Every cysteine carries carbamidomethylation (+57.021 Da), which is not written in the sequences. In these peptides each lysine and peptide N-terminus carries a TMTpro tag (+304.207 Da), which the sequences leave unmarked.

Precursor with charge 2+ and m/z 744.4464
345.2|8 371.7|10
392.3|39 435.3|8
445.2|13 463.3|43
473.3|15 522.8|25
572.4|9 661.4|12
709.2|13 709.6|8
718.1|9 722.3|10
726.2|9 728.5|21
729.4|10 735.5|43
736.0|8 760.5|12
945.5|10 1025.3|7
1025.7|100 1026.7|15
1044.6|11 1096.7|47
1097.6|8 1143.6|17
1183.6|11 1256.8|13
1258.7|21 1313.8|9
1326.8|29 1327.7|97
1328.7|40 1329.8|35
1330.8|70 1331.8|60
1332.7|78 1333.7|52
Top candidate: SAPTVGQVVLGR
Confidence in the match: almost certain
Chemical formula: C59[13C]7H115N17[15N]2O19
Bond coverage: 9 of 11
Protein: Putative DNA-binding protein (KY5_1915c, A0A291Q621)
Protein positions: 6-17
Order taken from the database: P3-T4, G6-Q7
Fragment ions:
345.2 → y3+
728.5 → y7+
1025.7 → y10+
1096.7 → y11+
392.3 → b1+
463.3 → b2+
661.4 → b4+
760.5 → b5+
945.5 → b7+
1044.6 → b8+
1143.6 → b9+
1256.8 → b10+
1313.8 → b11+
445.2 → b2-H2O+
435.3 → a2+
735.5 → p-H2O++
729.4 → y7+ isotope
1026.7 → y10+ isotope
1097.6 → y11+ isotope

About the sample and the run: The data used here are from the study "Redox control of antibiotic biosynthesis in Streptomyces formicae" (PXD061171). The origin of the sample is Streptomyces formicae. Sample details: material: whole-cell biomass; medium: SFM agar; time: 5 days growth. Proteolytic enzyme: trypsin. Instrument used: Orbitrap Eclipse. Fragmentation used: CID. The fragment scans are low resolution (about ±0.5 m/z).